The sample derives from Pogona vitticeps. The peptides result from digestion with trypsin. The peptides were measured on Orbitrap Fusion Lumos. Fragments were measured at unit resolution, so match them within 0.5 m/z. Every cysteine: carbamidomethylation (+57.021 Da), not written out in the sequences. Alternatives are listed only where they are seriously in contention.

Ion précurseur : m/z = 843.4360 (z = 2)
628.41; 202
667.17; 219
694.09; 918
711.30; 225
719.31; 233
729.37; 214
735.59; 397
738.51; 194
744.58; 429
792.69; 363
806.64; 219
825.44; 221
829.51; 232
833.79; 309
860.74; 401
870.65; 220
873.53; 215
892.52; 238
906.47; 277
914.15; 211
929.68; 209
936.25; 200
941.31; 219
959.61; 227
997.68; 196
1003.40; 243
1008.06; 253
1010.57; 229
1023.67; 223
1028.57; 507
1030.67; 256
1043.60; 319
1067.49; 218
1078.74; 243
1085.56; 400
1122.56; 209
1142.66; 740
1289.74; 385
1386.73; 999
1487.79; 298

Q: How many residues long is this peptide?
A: Residues: 16.

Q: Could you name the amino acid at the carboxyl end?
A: Arginine [R].

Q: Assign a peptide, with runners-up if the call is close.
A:
- TPTPFGGPVLNDAFPR - secure, 99%

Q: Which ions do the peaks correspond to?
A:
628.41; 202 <unknown>
667.17; 219 <unknown>
694.09; 918 <y13^2>
711.30; 225 <unknown>
719.31; 233 <y6>
729.37; 214 <unknown>
735.59; 397 <unknown>
738.51; 194 <unknown>
744.58; 429 <y14^2>
792.69; 363 <unknown>
806.64; 219 <unknown>
825.44; 221 <unknown>
829.51; 232 <unknown>
833.79; 309 <unknown>
860.74; 401 <unknown>
870.65; 220 <unknown>
873.53; 215 <unknown>
892.52; 238 <unknown>
906.47; 277 <unknown>
914.15; 211 <unknown>
929.68; 209 <unknown>
936.25; 200 <unknown>
941.31; 219 <unknown>
959.61; 227 <unknown>
997.68; 196 <unknown>
1003.40; 243 <unknown>
1008.06; 253 <unknown>
1010.57; 229 <y9-H2O>
1023.67; 223 <unknown>
1028.57; 507 <y9>
1030.67; 256 <unknown>
1043.60; 319 <unknown>
1067.49; 218 <y10-H2O>
1078.74; 243 <unknown>
1085.56; 400 <y10>
1122.56; 209 <unknown>
1142.66; 740 <y11>
1289.74; 385 <y12>
1386.73; 999 <y13>
1487.79; 298 <y14>

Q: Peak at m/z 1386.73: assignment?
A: m/z 1386.73 is identified as y13, representing the last 13 residues (PFGGPVLNDAFPR), charge 1+.